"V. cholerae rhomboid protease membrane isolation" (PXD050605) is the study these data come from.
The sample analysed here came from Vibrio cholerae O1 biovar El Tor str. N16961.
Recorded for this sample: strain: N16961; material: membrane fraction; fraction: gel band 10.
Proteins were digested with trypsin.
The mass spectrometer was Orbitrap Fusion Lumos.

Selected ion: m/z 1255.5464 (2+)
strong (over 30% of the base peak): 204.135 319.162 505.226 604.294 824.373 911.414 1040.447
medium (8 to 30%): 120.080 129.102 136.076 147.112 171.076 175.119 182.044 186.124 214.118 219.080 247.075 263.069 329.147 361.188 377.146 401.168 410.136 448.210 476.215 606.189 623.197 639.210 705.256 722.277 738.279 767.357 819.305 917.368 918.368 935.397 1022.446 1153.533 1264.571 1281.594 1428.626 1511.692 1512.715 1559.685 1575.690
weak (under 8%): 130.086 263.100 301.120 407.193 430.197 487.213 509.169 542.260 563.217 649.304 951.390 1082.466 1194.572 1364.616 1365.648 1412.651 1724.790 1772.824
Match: DMFDNVNVFM(ox)QIESGYVGEDGK
Confidence: 99%
Modified residues: oxidation on M10; Monoisotopic mass: 2509.0777 Da; Share of listed intensity explained: 82%; Bond coverage: 17 of 21; Protein's organism: Vibrio cholerae
Explained peaks:
imm. F 120.080
y1-H2O 129.102
y1-NH3 130.086
imm. Y 136.076
y1 147.112
y2-H2O 186.124
y2 204.135
int. NV 214.118
a2 219.080
b2 247.075
int. FD 263.100
y3 319.162
int. DNV 329.147
int. NVF 361.188
int. FDN 377.146
int. VGED 401.168
int. SGYV 407.193
y4-H2O 430.197
y4 448.210
int. FDNV 476.215
y5-H2O 487.213
y5 505.226
b4 509.169
y6 604.294
b5-NH3 606.189
b6-NH3 705.256
b6 722.277
y7 767.357
b7-NH3 819.305
y8 824.373
y9 911.414
b8-H2O 917.368
b8-NH3 918.368
b8 935.397
y10-H2O 1022.446
y10 1040.447
b9 1082.466
y11 1153.533
y12-NH3 1264.571
y12 1281.594
y13 1428.626
y14-CH4SO 1511.692
y14 1575.690